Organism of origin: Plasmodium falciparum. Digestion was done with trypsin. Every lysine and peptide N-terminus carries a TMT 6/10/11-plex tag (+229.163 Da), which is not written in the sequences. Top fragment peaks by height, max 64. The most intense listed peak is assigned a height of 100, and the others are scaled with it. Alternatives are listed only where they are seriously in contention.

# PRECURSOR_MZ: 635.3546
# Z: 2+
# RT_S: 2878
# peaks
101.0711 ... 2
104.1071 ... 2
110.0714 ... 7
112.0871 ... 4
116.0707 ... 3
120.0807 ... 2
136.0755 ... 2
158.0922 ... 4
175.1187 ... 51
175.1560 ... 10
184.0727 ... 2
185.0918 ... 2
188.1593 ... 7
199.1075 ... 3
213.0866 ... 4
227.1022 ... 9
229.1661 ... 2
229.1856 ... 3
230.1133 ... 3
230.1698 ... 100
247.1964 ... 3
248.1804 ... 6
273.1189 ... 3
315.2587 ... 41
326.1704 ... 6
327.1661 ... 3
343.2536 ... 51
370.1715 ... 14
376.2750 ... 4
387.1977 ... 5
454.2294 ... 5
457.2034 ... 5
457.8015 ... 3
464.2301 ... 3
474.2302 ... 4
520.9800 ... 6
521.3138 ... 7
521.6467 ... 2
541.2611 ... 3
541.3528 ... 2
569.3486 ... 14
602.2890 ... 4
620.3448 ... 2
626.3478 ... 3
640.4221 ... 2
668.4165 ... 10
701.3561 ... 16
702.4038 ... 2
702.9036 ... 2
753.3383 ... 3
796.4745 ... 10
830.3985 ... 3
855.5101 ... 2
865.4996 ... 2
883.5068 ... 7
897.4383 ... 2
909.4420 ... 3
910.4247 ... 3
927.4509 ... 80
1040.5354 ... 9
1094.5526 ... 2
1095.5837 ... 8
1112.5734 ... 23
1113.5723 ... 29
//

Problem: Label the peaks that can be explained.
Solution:
101.0711: imm Q
112.0871: imm R-NH3
158.0922: y1-NH3
175.1187: y1
185.0918: internal-SP
199.1075: internal-PE-CO
213.0866: internal-PD
227.1022: internal-PE
230.1698: whole tag
273.1189: y2-NH3
315.2587: a1
326.1704: internal-PEV
343.2536: b1
370.1715: y3-NH3
387.1977: y3
454.2294: internal-PEVQ
457.2034: y4-NH3
464.2301: y8(2+)
474.2302: y4
541.2611: internal-PEVQS
541.3528: a3
569.3486: b3
602.2890: y5
626.3478: precursor-H2O(2+)
640.4221: a4
668.4165: b4
701.3561: y6
796.4745: b5
830.3985: y7
855.5101: a6
865.4996: b6-H2O
883.5068: b6
909.4420: y8-H2O
910.4247: y8-NH3
927.4509: y8
1095.5837: b8

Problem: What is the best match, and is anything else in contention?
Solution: LPEVQSPDR (confidence 99%)

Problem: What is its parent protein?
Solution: PfSec61 (PfSec61, O60992), residues 15 to 23.

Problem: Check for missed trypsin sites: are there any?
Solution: No site was missed.

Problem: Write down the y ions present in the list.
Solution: y1, y3, y4, y5, y6, y7 and y8.